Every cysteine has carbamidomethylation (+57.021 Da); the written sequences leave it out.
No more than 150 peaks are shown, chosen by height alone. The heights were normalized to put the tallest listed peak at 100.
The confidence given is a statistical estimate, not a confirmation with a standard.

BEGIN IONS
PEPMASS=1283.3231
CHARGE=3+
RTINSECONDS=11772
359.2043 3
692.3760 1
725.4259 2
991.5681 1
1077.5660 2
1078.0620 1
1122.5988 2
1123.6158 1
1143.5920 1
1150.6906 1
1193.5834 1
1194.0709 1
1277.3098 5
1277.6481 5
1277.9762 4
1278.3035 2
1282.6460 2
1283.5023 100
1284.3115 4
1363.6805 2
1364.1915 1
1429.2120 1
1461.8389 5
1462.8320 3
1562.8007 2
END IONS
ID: HGNKGVVSVIMPVEDMPHDAN(+0.98)GTPVDVVLNPLGVPSR (low); or HGNKGVVSVIMPVEDMPHDANGTPVDVVLNPLGVPSR as its M+1 isotope (very low)
Deamidation and a 13C precursor both add about 1 Da.
Precursor neutral mass: 3846.947 Da
Fragment ions for the leading candidate: y(14) 1461.8389; parent-H2O³⁺ 13C 1277.6481; parent-H2O³⁺ 1277.3098; parent-H2O³⁺ 13C2 1277.9762; y(3) 359.2043; y(14) 13C 1462.8320; b(15) 1562.8007; parent-H2O³⁺ 13C3 1278.3035; b(11) 1122.5988; y(7) 725.4259; y(26)²⁺ 1363.6805; y(26)²⁺ 13C 1364.1915; b(7) 692.3760; b(23)²⁺ 1194.0709; y(22)²⁺ 1143.5920; b(10) 991.5681; y(27)²⁺ 1429.2120; y(11) 1150.6906

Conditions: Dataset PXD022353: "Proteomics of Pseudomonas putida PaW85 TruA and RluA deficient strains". This one is from Pseudomonas putida KT2440. The sample: strain: PaW85 (KT2440 isogenic); material: whole cells; genotype: rluA deletion; medium: M9 glucose + casamino acids; time: mid-log phase. The sample was digested using trypsin. Acquisition was done on LTQ Orbitrap XL.